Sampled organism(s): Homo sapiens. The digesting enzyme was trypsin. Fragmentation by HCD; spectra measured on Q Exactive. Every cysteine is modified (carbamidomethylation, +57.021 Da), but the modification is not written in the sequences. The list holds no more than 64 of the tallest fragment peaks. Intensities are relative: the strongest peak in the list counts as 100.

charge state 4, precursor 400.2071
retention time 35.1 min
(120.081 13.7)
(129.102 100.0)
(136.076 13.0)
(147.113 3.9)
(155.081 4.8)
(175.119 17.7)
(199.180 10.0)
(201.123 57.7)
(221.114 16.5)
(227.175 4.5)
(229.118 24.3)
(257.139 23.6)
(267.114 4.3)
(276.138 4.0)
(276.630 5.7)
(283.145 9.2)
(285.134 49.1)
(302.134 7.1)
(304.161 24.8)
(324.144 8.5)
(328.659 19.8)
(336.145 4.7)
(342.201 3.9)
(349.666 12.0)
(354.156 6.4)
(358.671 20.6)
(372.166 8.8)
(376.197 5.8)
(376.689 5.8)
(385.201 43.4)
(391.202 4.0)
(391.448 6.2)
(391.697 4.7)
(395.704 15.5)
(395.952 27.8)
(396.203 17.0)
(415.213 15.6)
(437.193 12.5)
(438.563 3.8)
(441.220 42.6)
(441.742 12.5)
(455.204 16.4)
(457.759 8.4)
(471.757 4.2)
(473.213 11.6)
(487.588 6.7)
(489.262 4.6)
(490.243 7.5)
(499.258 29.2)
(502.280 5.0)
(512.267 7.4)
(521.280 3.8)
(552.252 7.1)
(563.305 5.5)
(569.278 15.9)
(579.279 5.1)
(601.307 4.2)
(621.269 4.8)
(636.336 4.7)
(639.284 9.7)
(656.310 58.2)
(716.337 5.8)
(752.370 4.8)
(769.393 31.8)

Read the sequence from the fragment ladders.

For the precursor at m/z 400.2071 in charge state 4+, the neutral mass is 1596.799 Da.

The y-ion series, read from the C-terminus, with a start of 19.018 (water plus a proton):
y1 175.119: +156.101 = R
y2 304.161: +129.042 = E
y3 441.220: +137.059 = H
y4 569.278: +128.058 = Q
y5 656.310: +87.032 = S
y6 769.393: +113.083 = L/I
From the final y ion to the whole peptide (MH+): 828.41 = an unread stretch

Starting from a proton (1.007), the b series reads from the N-terminus:
b2 285.134: +284.127 = a gap, perhaps F + H
b3 372.166: +87.032 = S
b4 473.213: +101.047 = T
b5 601.307: +128.094 = K
b6 716.337: +115.030 = D

From b 716.337, y 769.393 and the neutral mass: 113.08 = L/I

Combined: [284.127]STKDLLSQHER. These steps give only the mass of each gap. L is written for L/I.

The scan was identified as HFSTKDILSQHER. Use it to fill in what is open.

284.127 Da is HF, whose residues add up to 284.127.
Whole peptide: calculated 1596.801 Da, measured 1596.799.

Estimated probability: 0.99
Assigned peaks: 175.119 y1; 304.161 y2; 441.220 y3; 221.114 y3 2+; 569.278 y4; 656.310 y5; 328.659 y5 2+; 769.393 y6; 385.201 y6 2+; 257.139 y6 3+; 441.742 y7 2+; 499.258 y8 2+; 563.305 y9 2+; 438.563 y11 3+; 487.588 y12 3+; 285.134 b2; 372.166 b3; 473.213 b4; 601.307 b5; 716.337 b6; 358.671 b6 2+; 415.213 b7 2+; 471.757 b8 2+; 552.252 y4-NH3; 276.138 y4-H2O 2+; 276.630 y4-NH3 2+; 639.284 y5-NH3; 752.370 y6-NH3; 376.197 y6-H2O 2+; 376.689 y6-NH3 2+; 354.156 b3-H2O; 455.204 b4-H2O; 349.666 b6-H2O 2+; 395.704 precursor-H2O 4+; 395.952 precursor-NH3 4+; 199.180 IL-CO internal; 201.123 LS internal; 227.175 IL internal; 229.118 DI internal; 342.201 DIL internal; 120.081 imm. F; 396.203 precursor-NH3 4+ 13C